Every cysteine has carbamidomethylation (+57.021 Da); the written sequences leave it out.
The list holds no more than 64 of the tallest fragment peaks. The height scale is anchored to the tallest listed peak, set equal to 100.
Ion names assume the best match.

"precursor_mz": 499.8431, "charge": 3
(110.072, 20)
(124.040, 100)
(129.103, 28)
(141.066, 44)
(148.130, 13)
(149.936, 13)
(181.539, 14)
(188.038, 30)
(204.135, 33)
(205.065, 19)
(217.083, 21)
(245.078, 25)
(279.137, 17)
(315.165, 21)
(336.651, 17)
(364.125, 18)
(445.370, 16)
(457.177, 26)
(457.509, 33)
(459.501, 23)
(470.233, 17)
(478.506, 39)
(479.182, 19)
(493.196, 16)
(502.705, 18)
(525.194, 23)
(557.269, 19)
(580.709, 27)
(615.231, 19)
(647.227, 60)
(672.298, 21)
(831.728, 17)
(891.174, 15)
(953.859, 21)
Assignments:
mz,ion
204.135,y2
470.233,y4
557.269,y5
279.137,y5^2
672.298,y6
336.651,y6^2
525.194,y9^2
647.227,y11^2
205.065,b2
129.103,y1-18
315.165,y3-18
493.196,y9-64^2
580.709,y10-18^2
615.231,y11-64^2
141.066,b2-64
478.506,precursor-64^3
110.072,imm H
Suggested sequence: GM(ox)DEM(ox)DDDSHEGK
P(correct): 0.99
Alternatives: none in contention
PTMs: oxidation on M2 and oxidation on M5 | Theoretical neutral mass: 1496.5032 Da | Intensity explained: 51% | From protein: RNA polymerase II-associated protein 1 (PAF1, P38351)

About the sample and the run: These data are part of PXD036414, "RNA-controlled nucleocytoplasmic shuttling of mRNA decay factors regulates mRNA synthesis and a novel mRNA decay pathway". Sample origin: Saccharomyces cerevisiae. Sample conditions: treatment: anti-FLAG pull-down (bait Xrn1-FLAG); extract: SDS-PAGE in-gel tryptic digest. Protease used: trypsin. Fragmentation: HCD; instrument: Q Exactive.